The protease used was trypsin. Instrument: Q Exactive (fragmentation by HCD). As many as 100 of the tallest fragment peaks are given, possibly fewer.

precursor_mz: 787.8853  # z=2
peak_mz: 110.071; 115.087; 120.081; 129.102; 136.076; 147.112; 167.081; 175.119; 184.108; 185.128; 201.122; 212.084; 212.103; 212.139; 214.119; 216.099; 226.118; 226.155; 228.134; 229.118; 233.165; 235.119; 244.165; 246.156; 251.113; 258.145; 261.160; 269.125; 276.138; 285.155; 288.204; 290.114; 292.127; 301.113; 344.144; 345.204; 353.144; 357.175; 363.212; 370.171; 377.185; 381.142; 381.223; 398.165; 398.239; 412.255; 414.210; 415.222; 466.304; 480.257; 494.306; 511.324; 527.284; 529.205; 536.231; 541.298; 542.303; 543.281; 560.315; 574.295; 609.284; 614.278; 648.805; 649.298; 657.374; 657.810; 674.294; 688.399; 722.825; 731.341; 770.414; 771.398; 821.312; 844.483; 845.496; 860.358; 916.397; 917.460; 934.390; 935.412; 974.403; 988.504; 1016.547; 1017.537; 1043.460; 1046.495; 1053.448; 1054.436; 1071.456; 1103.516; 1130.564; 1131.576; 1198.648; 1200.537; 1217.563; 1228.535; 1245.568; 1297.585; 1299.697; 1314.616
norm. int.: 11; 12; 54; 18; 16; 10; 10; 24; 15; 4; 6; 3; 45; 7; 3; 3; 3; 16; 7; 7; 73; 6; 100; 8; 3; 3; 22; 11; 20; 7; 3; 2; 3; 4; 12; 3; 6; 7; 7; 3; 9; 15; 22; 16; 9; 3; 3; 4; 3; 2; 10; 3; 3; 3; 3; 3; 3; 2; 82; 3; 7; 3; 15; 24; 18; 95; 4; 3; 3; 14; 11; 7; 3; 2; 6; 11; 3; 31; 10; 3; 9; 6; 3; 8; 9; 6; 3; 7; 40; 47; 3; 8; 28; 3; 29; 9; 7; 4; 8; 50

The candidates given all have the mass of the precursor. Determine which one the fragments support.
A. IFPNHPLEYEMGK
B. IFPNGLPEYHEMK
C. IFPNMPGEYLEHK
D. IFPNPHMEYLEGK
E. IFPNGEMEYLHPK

Select E (IFPNGEMEYLHPK).

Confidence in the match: high, 99%
Fragment annotation: 147.112 -> y1+; 244.165 -> y2+; 381.223 -> y3+; 494.306 -> y4+; 657.374 -> y5+; 917.460 -> y7+; 1046.495 -> y8+; 1103.516 -> y9+; 1217.563 -> y10+; 609.284 -> y10++; 1314.616 -> y11+; 657.810 -> y11++; 731.341 -> y12++; 261.160 -> b2+; 129.102 -> y1-H2O+; 226.155 -> y2-H2O+; 363.212 -> y3-H2O+; 1200.537 -> y10-NH3+; 1297.585 -> y11-NH3+; 648.805 -> y11-H2O++; 649.298 -> y11-NH3++; 722.825 -> y12-NH3++; 233.165 -> a2+; 184.108 -> int. PN-CO; 212.103 -> int. PN; 235.119 -> int. HP; 269.125 -> int. PNG; 301.113 -> int. NGE; 398.165 -> int. PNGE; 414.210 -> int. YLH; 529.205 -> int. PNGEM; 110.071 -> imm. H; 120.081 -> imm. F; 136.076 -> imm. Y